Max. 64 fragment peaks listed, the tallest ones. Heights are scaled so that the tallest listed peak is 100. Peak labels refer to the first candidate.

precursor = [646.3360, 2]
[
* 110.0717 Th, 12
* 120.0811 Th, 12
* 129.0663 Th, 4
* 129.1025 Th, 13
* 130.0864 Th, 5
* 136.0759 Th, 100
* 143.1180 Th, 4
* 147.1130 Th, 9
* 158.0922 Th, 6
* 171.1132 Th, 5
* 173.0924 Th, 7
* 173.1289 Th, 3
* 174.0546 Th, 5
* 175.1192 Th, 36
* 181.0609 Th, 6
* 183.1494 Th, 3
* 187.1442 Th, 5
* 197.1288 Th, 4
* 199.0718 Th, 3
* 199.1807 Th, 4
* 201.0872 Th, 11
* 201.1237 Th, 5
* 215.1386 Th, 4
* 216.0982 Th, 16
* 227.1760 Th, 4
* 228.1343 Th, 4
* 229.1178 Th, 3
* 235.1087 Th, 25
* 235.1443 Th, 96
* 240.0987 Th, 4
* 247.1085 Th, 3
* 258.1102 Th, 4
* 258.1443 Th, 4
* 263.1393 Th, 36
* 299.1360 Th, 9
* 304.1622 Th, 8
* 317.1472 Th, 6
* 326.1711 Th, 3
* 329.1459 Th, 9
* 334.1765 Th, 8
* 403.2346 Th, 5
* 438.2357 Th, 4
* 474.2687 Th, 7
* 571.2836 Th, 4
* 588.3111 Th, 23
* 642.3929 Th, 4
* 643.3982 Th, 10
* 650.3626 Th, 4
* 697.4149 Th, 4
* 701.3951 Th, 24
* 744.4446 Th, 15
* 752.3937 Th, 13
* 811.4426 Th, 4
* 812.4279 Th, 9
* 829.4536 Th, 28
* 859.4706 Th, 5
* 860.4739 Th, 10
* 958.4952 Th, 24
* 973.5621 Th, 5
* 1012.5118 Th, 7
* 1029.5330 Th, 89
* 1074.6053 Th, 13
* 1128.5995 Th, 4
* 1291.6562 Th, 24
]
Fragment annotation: 175.1192 (y1), 304.1622 (y2), 403.2346 (y3), 474.2687 (y4), 588.3111 (y5), 701.3951 (y6), 829.4536 (y7), 958.4952 (y8), 1029.5330 (y9), 1128.5995 (y10), 263.1393 (b2), 334.1765 (b3), 158.0922 (y1-NH3), 571.2836 (y5-NH3), 811.4426 (y7-H2O), 812.4279 (y7-NH3), 1012.5118 (y9-NH3), 235.1443 (a2), 143.1180 (int. VA-CO), 171.1132 (int. VA), 173.0924 (int. AE-CO), 201.0872 (int. AE), 201.1237 (int. VE-CO), 228.1343 (int. LN), 229.1178 (int. VE), 240.0987 (int. EQ-H2O), 258.1102 (int. EQ), 329.1459 (int. AEQ), 136.0759 (Imm-Y)
Plausible peptides:
1) YVAEQLNAVER	confident, 99%
PTMs: none
Calculated monoisotopic mass: 1290.6568 Da
Precursor error: +0.5 ppm
Backbone bonds with an ion: 10 of 10
Observed mass: 1290.657 Da

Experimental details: Species listed for the study: Spodoptera frugiperda and Trichoplusia ni. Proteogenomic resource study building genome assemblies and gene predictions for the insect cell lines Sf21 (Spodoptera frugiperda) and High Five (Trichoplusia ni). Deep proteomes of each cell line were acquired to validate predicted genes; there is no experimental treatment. The sample: strain: Sf21; material: cells; extract: tryptic peptides, high pH reversed-phase prefractionated; method: MaxQuant Andromeda peak list, HCD FTMS. The digesting enzyme was trypsin. The software merged each recognised isotope cluster into one peak at charge 1.